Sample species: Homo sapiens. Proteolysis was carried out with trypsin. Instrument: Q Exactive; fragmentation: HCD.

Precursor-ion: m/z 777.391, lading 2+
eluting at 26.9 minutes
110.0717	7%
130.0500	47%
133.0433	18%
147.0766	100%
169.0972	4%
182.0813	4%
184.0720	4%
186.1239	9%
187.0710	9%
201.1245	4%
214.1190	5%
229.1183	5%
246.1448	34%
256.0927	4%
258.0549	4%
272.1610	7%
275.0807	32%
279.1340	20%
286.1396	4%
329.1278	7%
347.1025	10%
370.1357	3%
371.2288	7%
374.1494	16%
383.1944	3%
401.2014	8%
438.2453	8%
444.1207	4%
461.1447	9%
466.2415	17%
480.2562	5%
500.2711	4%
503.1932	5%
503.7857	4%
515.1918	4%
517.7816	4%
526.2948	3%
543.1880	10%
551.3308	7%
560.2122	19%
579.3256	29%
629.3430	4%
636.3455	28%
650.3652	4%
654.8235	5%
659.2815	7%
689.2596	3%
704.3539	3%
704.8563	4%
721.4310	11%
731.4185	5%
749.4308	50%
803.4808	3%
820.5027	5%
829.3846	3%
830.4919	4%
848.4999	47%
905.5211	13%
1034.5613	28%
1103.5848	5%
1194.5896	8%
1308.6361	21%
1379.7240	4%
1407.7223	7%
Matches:
- VTQHLGIVGEC[+57.0215]NVQ	0.99
Elemental formula: C65H108N20O22S | Calculated monoisotopic mass: 1552.7668 Da | Share of listed intensity explained: 80% | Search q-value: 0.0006 | Protein: Multifunctional protein CAD (CAD, P27708) | Location: 655-668 | Organism: Homo sapiens | Specificity: one end was not made by the enzyme
Peak assignments: Imm-H 110.07, y1-NH3 130.05, Imm-C(cam) 133.04, y1 147.08, internal-NV-CO 186.12, internal-GE 187.07, b2 201.12, internal-NV 214.12, y2-NH3 229.12, y2 246.14, internal-C[+57.0215]N 275.08, internal-VGE 286.14, internal-GEC[+57.0215] 347.10, internal-C[+57.0215]NV 374.15, a4 438.25, internal-GEC[+57.0215]N 461.14, b4 466.24, internal-TQHL 480.26, y4-NH3 503.19, b10++ 517.78, a5 551.33, b5 579.33, b6 636.35, b12++ 654.82, y6-NH3 689.26, b13++ 704.35, b13++ isotope 704.86, a7 721.43, b7-H2O 731.42, b7 749.43, a8 820.50, b8-H2O 830.49, b8 848.50, b9 905.52, b10 1034.56, b11 1194.59, b12 1308.64